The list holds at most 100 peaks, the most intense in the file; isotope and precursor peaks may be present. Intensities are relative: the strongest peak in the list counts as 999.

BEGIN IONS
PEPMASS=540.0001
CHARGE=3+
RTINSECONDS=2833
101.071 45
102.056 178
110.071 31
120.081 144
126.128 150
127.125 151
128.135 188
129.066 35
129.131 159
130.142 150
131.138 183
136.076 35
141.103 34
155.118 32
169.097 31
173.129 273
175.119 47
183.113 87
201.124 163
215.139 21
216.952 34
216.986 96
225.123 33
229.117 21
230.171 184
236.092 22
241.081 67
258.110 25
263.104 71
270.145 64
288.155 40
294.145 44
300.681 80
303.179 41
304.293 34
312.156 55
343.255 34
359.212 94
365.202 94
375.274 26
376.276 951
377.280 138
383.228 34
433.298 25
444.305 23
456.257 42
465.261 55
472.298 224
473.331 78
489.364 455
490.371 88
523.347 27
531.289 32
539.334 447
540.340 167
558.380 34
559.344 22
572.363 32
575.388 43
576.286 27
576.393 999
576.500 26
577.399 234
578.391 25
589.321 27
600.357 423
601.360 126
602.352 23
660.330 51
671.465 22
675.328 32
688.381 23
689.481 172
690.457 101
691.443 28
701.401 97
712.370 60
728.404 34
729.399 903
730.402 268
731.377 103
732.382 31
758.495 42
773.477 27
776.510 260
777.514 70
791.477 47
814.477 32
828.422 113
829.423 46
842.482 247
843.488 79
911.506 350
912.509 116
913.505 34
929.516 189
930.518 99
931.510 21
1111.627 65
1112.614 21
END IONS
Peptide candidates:
  [TMT6plex]-ELQELSLSIK[TMT6plex], probability 99%
PTMs: a TMT 6/10/11-plex tag on the N-terminus and a TMT 6/10/11-plex tag on K10 | Molecular formula: C67[13C]8H130N14[15N]2O22 | Calculated mass: 1616.9755 Da | Error: +1.9 ppm | Cleavages seen: 9 of 9 | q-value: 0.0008
Matched peaks: 101.07: imm Q; 102.06: imm E; 126.13: reporter; 127.13: reporter; 128.14: reporter; 129.13: reporter; 130.14: reporter; 131.14: reporter; 173.13: LS-CO internal; 183.11: LS-H2O internal; 201.12: LS internal; 230.17: tag ion; 258.11: QE internal; 270.15: SLS-H2O internal; 288.16: SLS internal; 359.21: b1; 376.28: y1; 377.28: y1 M+1; 444.31: a2; 472.30: b2; 489.36: y2; 490.37: y2 M+1; 558.38: y3-H2O; 572.36: a3; 576.39: y3; 577.40: y3 M+1; 600.36: b3; 601.36: b3 M+1; 671.47: y4-H2O; 689.48: y4; 701.40: a4; 712.37: b4-NH3; 729.40: b4; 730.40: b4 M+1; 758.50: y5-H2O; 776.51: y5; 777.51: y5 M+1; 842.48: b5; 843.49: b5 M+1; 911.51: b6-H2O; 912.51: b6-H2O M+1; 913.51: b6-H2O M+2; 929.52: b6; 930.52: b6 M+1; 1111.63: b8-H2O; 1112.61: b8-NH3

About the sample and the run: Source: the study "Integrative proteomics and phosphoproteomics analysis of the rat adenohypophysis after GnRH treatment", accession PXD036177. This sample is of Rattus norvegicus origin. Sample conditions: material: adenohypophysis; multiplexed conditions: negative control and GnRH (gonadorelin) treated. Proteins were cut into peptides with trypsin. Spectra were recorded on Q Exactive HF using HCD fragmentation.